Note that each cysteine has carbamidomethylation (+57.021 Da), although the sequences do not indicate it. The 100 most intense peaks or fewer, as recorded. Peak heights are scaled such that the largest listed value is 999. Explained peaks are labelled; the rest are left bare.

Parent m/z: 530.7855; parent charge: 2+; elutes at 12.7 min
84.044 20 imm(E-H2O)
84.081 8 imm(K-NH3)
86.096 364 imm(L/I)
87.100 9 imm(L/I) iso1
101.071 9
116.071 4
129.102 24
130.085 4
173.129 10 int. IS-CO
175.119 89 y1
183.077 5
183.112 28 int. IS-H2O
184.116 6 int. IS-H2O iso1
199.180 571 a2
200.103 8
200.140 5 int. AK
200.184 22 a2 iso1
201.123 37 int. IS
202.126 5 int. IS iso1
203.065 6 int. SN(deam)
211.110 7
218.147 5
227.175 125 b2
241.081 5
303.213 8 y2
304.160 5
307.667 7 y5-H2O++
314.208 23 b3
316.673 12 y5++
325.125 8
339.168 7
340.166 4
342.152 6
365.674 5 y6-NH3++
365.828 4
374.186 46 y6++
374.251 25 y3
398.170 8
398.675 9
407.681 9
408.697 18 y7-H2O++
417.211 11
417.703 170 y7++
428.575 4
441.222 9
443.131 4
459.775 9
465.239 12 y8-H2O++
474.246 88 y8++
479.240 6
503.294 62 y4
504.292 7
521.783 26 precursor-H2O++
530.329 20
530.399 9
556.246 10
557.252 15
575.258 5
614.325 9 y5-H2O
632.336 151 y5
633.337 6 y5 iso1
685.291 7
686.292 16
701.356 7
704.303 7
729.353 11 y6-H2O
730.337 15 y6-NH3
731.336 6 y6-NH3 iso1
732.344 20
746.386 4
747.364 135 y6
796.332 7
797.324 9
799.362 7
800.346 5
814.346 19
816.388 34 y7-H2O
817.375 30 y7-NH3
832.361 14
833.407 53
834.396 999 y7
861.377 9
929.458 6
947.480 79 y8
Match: IISN(deam)EEAKR, 99%
Theoretical neutral mass: 1059.5560 Da
Precursor error: +0.4 ppm
Share of listed intensity explained: 88%
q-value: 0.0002
From protein: NAD(P)-binding domain-containing protein (KIW84_075688, A0A9D4ZZT6)
Protein positions: 157-165
Order not fixed by the main ion series: none

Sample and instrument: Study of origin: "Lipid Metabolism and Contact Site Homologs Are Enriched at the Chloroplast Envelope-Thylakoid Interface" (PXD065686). The sample was taken from Lathyrus oleraceus. Conditions of this sample: material: chloroplast membrane fraction; extract: sucrose gradient membrane fraction, in-gel tryptic digest. enzyme=trypsin. MS used: Orbitrap Eclipse.